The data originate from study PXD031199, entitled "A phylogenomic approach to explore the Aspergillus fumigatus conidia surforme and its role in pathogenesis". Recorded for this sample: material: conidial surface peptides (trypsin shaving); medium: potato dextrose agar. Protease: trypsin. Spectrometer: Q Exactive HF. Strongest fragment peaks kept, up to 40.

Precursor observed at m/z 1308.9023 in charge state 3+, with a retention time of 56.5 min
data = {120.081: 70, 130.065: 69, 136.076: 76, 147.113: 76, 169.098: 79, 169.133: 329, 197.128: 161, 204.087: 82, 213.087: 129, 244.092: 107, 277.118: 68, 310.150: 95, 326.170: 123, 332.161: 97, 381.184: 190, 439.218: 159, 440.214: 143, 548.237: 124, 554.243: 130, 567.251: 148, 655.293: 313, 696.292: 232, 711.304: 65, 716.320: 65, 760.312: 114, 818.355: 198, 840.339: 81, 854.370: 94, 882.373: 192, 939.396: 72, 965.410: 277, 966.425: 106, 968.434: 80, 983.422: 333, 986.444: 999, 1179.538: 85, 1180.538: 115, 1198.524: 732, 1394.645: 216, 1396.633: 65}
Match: ATHAGEEWTPVENFETAMDQDGNPVPDPAYTDYEK
Chance of being right: 90%
Formula: C171H242N42O63S
Calculated monoisotopic mass: 3923.6745 Da
Intensity explained: 90%
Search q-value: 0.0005
Precursor neutral mass: 3923.685 Da
Labelled peaks: y8 at 986.44, y10 at 1198.52, b9 at 983.42, int(PV-CO) at 169.13, y5 at 655.29, b9-H2O at 965.41, b7 at 696.29, y12 at 1394.65, y6 at 818.36, b8 at 882.37, b4 at 381.18, int(PV) at 197.13, y3 at 439.22, b6 at 567.25, int(PVEN) at 440.21, y4 at 554.24, int(PD) at 213.09, int(PAYTD) at 548.24, int(PVE) at 326.17, b11 13C at 1180.54, int(EN) at 244.09, int(PAY) at 332.16, b3 at 310.15, b11 at 1179.54, y8-H2O at 968.43, int(PA) at 169.10, immonium Y at 136.08, y1 at 147.11, immonium F at 120.08, y2-NH3^2 at 130.07, int(FE) at 277.12, int(PVENFE) at 716.32